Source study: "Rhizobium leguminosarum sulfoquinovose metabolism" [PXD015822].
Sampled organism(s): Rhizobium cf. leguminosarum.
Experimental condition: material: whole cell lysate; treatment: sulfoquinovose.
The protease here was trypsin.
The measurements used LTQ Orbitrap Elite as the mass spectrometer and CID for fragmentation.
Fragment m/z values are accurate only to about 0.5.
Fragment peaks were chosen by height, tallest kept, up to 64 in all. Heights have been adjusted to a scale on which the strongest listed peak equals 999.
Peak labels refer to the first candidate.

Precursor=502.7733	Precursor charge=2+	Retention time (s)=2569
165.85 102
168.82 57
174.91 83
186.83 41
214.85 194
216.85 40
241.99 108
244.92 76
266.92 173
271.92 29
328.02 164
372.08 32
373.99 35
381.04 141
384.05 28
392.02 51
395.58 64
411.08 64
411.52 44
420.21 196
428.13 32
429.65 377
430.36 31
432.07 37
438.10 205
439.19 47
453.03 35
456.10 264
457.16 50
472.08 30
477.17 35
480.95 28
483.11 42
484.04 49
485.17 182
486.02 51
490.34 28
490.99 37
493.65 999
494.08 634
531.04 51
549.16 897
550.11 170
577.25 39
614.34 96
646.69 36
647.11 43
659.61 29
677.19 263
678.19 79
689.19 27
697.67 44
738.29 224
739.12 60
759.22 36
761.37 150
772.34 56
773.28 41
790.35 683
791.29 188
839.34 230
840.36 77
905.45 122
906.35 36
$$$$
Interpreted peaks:
m/z 165.85: y1+
m/z 214.85: b2+
m/z 266.92: y2+
m/z 328.02: b3+
m/z 395.58: y7++
m/z 420.21: b8++
m/z 428.13: a4+
m/z 438.10: b4-H2O+
m/z 456.10: b4+
m/z 457.16: b4+ 13C
m/z 493.65: precursor-H2O++
m/z 531.04: y5-H2O+
m/z 549.16: y5+
m/z 550.11: y5+ 13C
m/z 677.19: y6+
m/z 678.19: y6+ 13C
m/z 738.29: b7+
m/z 739.12: b7+ 13C
m/z 772.34: y7-H2O+
m/z 790.35: y7+
m/z 791.29: y7+ 13C
m/z 839.34: b8+
m/z 840.36: b8+ 13C
m/z 905.45: y8+
m/z 906.35: y8+ 13C
Candidate peptides: {"VDLKPGQTF": "firm, 99%"}
Theoretical neutral mass: 1003.5338 Da
Mass error: -1.8 ppm
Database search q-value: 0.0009
Termini: one end was not made by the enzyme
Order not fixed by the main ion series: P5-Q7